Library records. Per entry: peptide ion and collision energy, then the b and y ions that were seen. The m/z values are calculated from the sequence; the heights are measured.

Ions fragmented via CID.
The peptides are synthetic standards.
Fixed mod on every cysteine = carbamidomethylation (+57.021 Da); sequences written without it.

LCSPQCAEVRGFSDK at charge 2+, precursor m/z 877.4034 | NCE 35
Peak: 740.846 / 100 [y13^2+]
Peak: 697.330 / 95 [y12^2+]
Peak: 820.861 / 30 [y14^2+]
Peak: 808.431 / 29 [y7]
Peak: 1393.653 / 26 [y12]
Peak: 709.363 / 25 [y6]
Peak: 1168.542 / 20 [y10]
Peak: 1480.685 / 18 [y13]
Peak: 804.351 / 18 [b14^2+]
Peak: 937.474 / 17 [y8]
Peak: 1201.545 / 15 [b10]
Peak: 1008.511 / 15 [y9]
Peak: 1405.635 / 11 [b12]
Peak: 553.262 / 11 [y5]
Peak: 1607.694 / 10 [b14]
Peak: 349.172 / 10 [y3]
Peak: 1045.444 / 8 [b9]
Peak: 361.154 / 6 [b3]
Peak: 946.376 / 5 [b8]
Peak: 586.265 / 5 [b5]
Peak: 1492.667 / 5 [b13]
Peak: 817.333 / 4 [b7]
Peak: 746.296 / 4 [b6]
Peak: 1258.567 / 4 [b11]
Peak: 1296.600 / 4 [y11]
Peak: 648.804 / 4 [y11^2+]
Peak: 274.122 / 4 [b2]
Peak: 703.321 / 3 [b12^2+]
Peak: 584.774 / 3 [y10^2+]
Peak: 496.240 / 2 [y4]
Peak: 601.276 / 1 [b10^2+]
Peak: 262.140 / 1 [y2]
Peak: 458.207 / 1 [b4]
Peak: 404.719 / 1 [y7^2+]
Peak: 629.787 / 1 [b11^2+]
Peak: 1640.716 / 1 [y14]
Peak: 469.241 / 1 [y8^2+]

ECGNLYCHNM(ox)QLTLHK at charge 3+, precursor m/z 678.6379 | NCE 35
Peak: 730.842 / 100 [y11^2+]
Peak: 872.917 / 50 [y14^2+]
Peak: 649.311 / 49 [y10^2+]
Peak: 787.384 / 34 [y12^2+]
Peak: 569.295 / 13 [y9^2+]
Peak: 844.406 / 8 [y13^2+]
Peak: 498.303 / 7 [y4]
Peak: 443.744 / 6 [y7^2+]
Peak: 944.400 / 6 [b15^2+]
Peak: 611.388 / 6 [y5]
Peak: 739.446 / 5 [y6]
Peak: 397.256 / 3 [y3]
Peak: 648.234 / 2 [b10^2+]
Peak: 284.172 / 2 [y2]
Peak: 500.766 / 2 [y8^2+]
Peak: 574.229 / 2 [b5]
Peak: 574.716 / 2 [b9^2+]
Peak: 737.292 / 2 [b6]
Peak: 290.081 / 2 [b2]
Peak: 886.482 / 1 [y7]
Peak: 819.329 / 1 [b13^2+]
Peak: 1000.524 / 1 [y8]
Peak: 952.932 / 1 [y15^2+]
Peak: 1137.583 / 1 [y9]
Peak: 461.145 / 1 [b4]
Peak: 517.695 / 1 [b8^2+]
Peak: 370.227 / 1 [y6^2+]
Peak: 347.102 / 1 [b3]
Peak: 1148.425 / 1 [b9]
Peak: 768.805 / 1 [b12^2+]
Peak: 1034.382 / 1 [b8]
Peak: 306.197 / 1 [y5^2+]

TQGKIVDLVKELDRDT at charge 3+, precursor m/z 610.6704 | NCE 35
Peak: 800.949 / 100 [y14^2+]
Peak: 544.801 / 35 [y9^2+]
Peak: 748.347 / 32 [y6]
Peak: 708.391 / 20 [y12^2+]
Peak: 742.409 / 17 [b7]
Peak: 954.562 / 15 [b9]
Peak: 438.725 / 15 [y7^2+]
Peak: 876.442 / 14 [y7]
Peak: 391.194 / 11 [y3]
Peak: 720.409 / 11 [b13^2+]
Peak: 619.305 / 10 [y5]
Peak: 855.493 / 10 [b8]
Peak: 230.114 / 7 [b2]
Peak: 772.438 / 7 [y13^2+]
Peak: 506.221 / 6 [y4]
Peak: 651.849 / 4 [y11^2+]
Peak: 528.314 / 3 [b5]
Peak: 488.259 / 3 [y8^2+]
Peak: 428.250 / 3 [b8^2+]
Peak: 602.314 / 3 [y10^2+]
Peak: 627.382 / 3 [b6]
Peak: 662.895 / 3 [b12^2+]
Peak: 975.511 / 2 [y8]
Peak: 415.230 / 1 [b4]
Peak: 1088.595 / 1 [y9]
Peak: 287.135 / 1 [b3]
Peak: 864.978 / 1 [y15^2+]
Peak: 1211.699 / 1 [b11]
Peak: 1203.622 / 1 [y10]
Peak: 798.459 / 1 [b14^2+]
Peak: 477.785 / 1 [b9^2+]
Peak: 1082.657 / 1 [b10]
Peak: 1302.690 / 1 [y11]
Peak: 196.100 / 1 [y3^2+]
Peak: 314.195 / 1 [b6^2+]
Peak: 235.092 / 1 [y2]
Peak: 208.119 / 1 [b4^2+]
Peak: 310.156 / 1 [y5^2+]
Peak: 606.353 / 1 [b11^2+]
Peak: 1415.774 / 1 [y12]
Peak: 264.661 / 1 [b5^2+]

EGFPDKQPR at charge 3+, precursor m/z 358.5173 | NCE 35
Peak: 370.706 / 100 [y6^2+]
Peak: 272.172 / 71 [y2]
Peak: 322.180 / 42 [y5^2+]
Peak: 175.119 / 34 [y1]
Peak: 444.240 / 13 [y7^2+]
Peak: 450.217 / 13 [b8^2+]
Peak: 400.230 / 7 [y3]
Peak: 337.661 / 7 [b6^2+]
Peak: 200.619 / 5 [y3^2+]
Peak: 136.589 / 5 [y2^2+]
Peak: 264.666 / 4 [y4^2+]
Peak: 431.193 / 4 [b4]
Peak: 528.325 / 3 [y4]
Peak: 674.314 / 2 [b6]
Peak: 187.071 / 2 [b2]
Peak: 334.140 / 2 [b3]
Peak: 546.219 / 1 [b5]
Peak: 643.352 / 1 [y5]

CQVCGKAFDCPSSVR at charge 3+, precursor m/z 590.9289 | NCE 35
Peak: 741.845 / 100 [y13^2+]
Peak: 545.304 / 45 [y5]
Peak: 692.311 / 37 [y12^2+]
Peak: 705.335 / 25 [y6]
Peak: 612.296 / 24 [y11^2+]
Peak: 289.096 / 16 [b2]
Peak: 388.165 / 15 [b3]
Peak: 533.726 / 11 [b9^2+]
Peak: 820.362 / 11 [y7]
Peak: 613.741 / 9 [b10^2+]
Peak: 548.196 / 9 [b4]
Peak: 273.156 / 8 [y5^2+]
Peak: 353.171 / 7 [y6^2+]
Peak: 448.251 / 5 [y4]
Peak: 605.217 / 5 [b5]
Peak: 484.219 / 4 [y8^2+]
Peak: 476.212 / 4 [b8^2+]
Peak: 733.312 / 4 [b6]
Peak: 1038.467 / 4 [y9]
Peak: 967.430 / 4 [y8]
Peak: 804.349 / 3 [b7]
Peak: 583.785 / 3 [y10^2+]
Peak: 402.678 / 2 [b7^2+]
Peak: 361.219 / 2 [y3]
Peak: 1066.444 / 2 [b9]
Peak: 798.834 / 2 [b14^2+]
Peak: 181.113 / 2 [y3^2+]
Peak: 951.418 / 2 [b8]
Peak: 410.685 / 2 [y7^2+]
Peak: 1226.475 / 1 [b10]
Peak: 662.268 / 1 [b11^2+]
Peak: 274.187 / 1 [y2]
Peak: 367.160 / 1 [b6^2+]
Peak: 749.300 / 1 [b13^2+]
Peak: 175.119 / 1 [y1]
Peak: 1223.584 / 1 [y11]
Peak: 1166.562 / 1 [y10]
Peak: 1323.528 / 1 [b11]

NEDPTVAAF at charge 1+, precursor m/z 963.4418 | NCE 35
Peak: 798.363 / 100 [b8]
Peak: 727.326 / 46 [b7]
Peak: 656.289 / 35 [b6]
Peak: 605.329 / 12 [y6]
Peak: 720.356 / 3 [y7]
Peak: 557.220 / 3 [b5]
Peak: 359.120 / 2 [b3]
Peak: 407.229 / 1 [y4]
Peak: 508.277 / 1 [y5]
Peak: 456.173 / 1 [b4]
Peak: 849.399 / 1 [y8]
Peak: 308.160 / 1 [y3]

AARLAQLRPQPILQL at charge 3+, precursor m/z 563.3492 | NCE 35
Peak: 778.973 / 100 [b14^2+]
Peak: 658.401 / 66 [b12^2+]
Peak: 714.944 / 63 [b13^2+]
Peak: 242.156 / 15 [b5^2+]
Peak: 553.333 / 12 [b10^2+]
Peak: 260.160 / 9 [y2]
Peak: 373.245 / 6 [y3]
Peak: 583.381 / 5 [y5]
Peak: 482.801 / 5 [y8^2+]
Peak: 440.777 / 5 [b8^2+]
Peak: 808.493 / 1 [y7]
Peak: 601.859 / 1 [b11^2+]
Peak: 724.446 / 1 [b7]
Peak: 486.329 / 1 [y4]
Peak: 489.304 / 1 [b9^2+]
Peak: 362.727 / 1 [b7^2+]
Peak: 880.548 / 1 [b8]
Peak: 539.343 / 1 [y9^2+]
Peak: 711.440 / 1 [y6]
Peak: 603.372 / 1 [y10^2+]
Peak: 611.362 / 1 [b6]
Peak: 412.267 / 1 [b4]
Peak: 964.594 / 1 [y8]
Peak: 306.185 / 1 [b6^2+]
Peak: 773.483 / 1 [y13^2+]
Peak: 1077.678 / 1 [y9]
Peak: 299.183 / 1 [b3]

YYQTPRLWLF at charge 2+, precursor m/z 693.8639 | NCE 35
Peak: 611.324 / 100 [b9^2+]
Peak: 831.488 / 65 [y6]
Peak: 932.535 / 51 [y7]
Peak: 1108.557 / 37 [b8]
Peak: 1060.594 / 28 [y8]
Peak: 556.240 / 28 [b4]
Peak: 530.801 / 22 [y8^2+]
Peak: 279.170 / 17 [y2]
Peak: 455.193 / 14 [b3]
Peak: 327.134 / 13 [b2]
Peak: 554.782 / 12 [b8^2+]
Peak: 1221.641 / 8 [b9]
Peak: 922.478 / 8 [b7]
Peak: 612.332 / 8 [y9^2+]
Peak: 809.394 / 7 [b6]
Peak: 578.334 / 3 [y4]
Peak: 465.250 / 3 [y3]
Peak: 734.435 / 3 [y5]
Peak: 1223.657 / 1 [y9]
Peak: 653.293 / 1 [b5]
Peak: 416.247 / 1 [y6^2+]
Peak: 461.743 / 1 [b7^2+]
Peak: 405.201 / 1 [b6^2+]

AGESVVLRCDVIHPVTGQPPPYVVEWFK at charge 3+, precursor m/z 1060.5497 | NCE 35
Peak: 959.994 / 100 [b18^2+]
Peak: 1262.644 / 66 [y21^2+]
Peak: 1261.662 / 64 [y10]
Peak: 1436.731 / 30 [b13]
Peak: 1299.673 / 24 [b12]
Peak: 718.869 / 20 [b13^2+]
Peak: 872.459 / 15 [y15^2+]
Peak: 1350.694 / 13 [b25^2+]
Peak: 1087.520 / 11 [b10]
Peak: 1743.911 / 11 [y15]
Peak: 1164.609 / 9 [y9]
Peak: 867.454 / 8 [b16^2+]
Peak: 1047.065 / 8 [y18^2+]
Peak: 1547.789 / 8 [y13]
Peak: 1446.742 / 6 [y12]
Peak: 895.965 / 6 [b17^2+]
Peak: 631.334 / 6 [y10^2+]
Peak: 767.396 / 6 [b14^2+]
Peak: 1286.173 / 6 [b24^2+]
Peak: 1236.639 / 6 [b23^2+]
Peak: 816.930 / 5 [b15^2+]
Peak: 1008.520 / 5 [b19^2+]
Peak: 1186.589 / 5 [b11]
Peak: 1443.734 / 5 [b26^2+]
Peak: 708.372 / 4 [y5]
Peak: 997.530 / 4 [y17^2+]
Peak: 940.988 / 4 [y16^2+]
Peak: 480.261 / 3 [y3]
Peak: 609.303 / 3 [y4]
Peak: 812.462 / 2 [b8]
Peak: 1918.980 / 2 [b18]
Peak: 1184.593 / 2 [y20^2+]
Peak: 807.440 / 2 [y6]
Peak: 1646.858 / 2 [y14]
Peak: 774.398 / 2 [y13^2+]
Peak: 1389.720 / 2 [y11]
Peak: 544.264 / 2 [b10^2+]
Peak: 970.503 / 1 [y7]
Peak: 1105.573 / 1 [b21^2+]
Peak: 1067.556 / 1 [y8]
Peak: 534.282 / 1 [y8^2+]
Peak: 593.798 / 1 [b11^2+]
Peak: 972.493 / 1 [b9]
Peak: 1461.770 / 1 [y25^2+]
Peak: 723.874 / 1 [y12^2+]
Peak: 1319.186 / 1 [y22^2+]
Peak: 1790.922 / 1 [b17]
Peak: 1104.578 / 1 [y19^2+]
Peak: 1533.784 / 1 [b14]
Peak: 1632.853 / 1 [b15]
Peak: 486.750 / 1 [b9^2+]
Peak: 656.361 / 1 [b7]
Peak: 444.209 / 1 [b5]
Peak: 695.364 / 1 [y11^2+]
Peak: 650.340 / 1 [b12^2+]
Peak: 345.140 / 1 [b4]
Peak: 543.277 / 1 [b6]
Peak: 1733.900 / 1 [b16]
Peak: 305.155 / 1 [y4^2+]
Peak: 404.224 / 1 [y6^2+]
Peak: 1994.053 / 1 [y17]

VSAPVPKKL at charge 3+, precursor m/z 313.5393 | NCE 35
Peak: 420.271 / 100 [y8^2+]
Peak: 376.755 / 28 [y7^2+]
Peak: 341.237 / 9 [y6^2+]
Peak: 187.108 / 5 [b2]
Peak: 485.345 / 2 [y4]
Peak: 243.176 / 1 [y4^2+]
Peak: 355.198 / 1 [b4]
Peak: 681.466 / 1 [y6]
Peak: 260.197 / 1 [y2]
Peak: 404.258 / 1 [b8^2+]
Peak: 132.102 / 1 [y1]
Peak: 388.292 / 1 [y3]
Peak: 292.710 / 1 [y5^2+]
Peak: 454.266 / 1 [b5]
Peak: 584.413 / 1 [y5]
Peak: 258.145 / 1 [b3]
Peak: 551.319 / 1 [b6]
Peak: 752.503 / 1 [y7]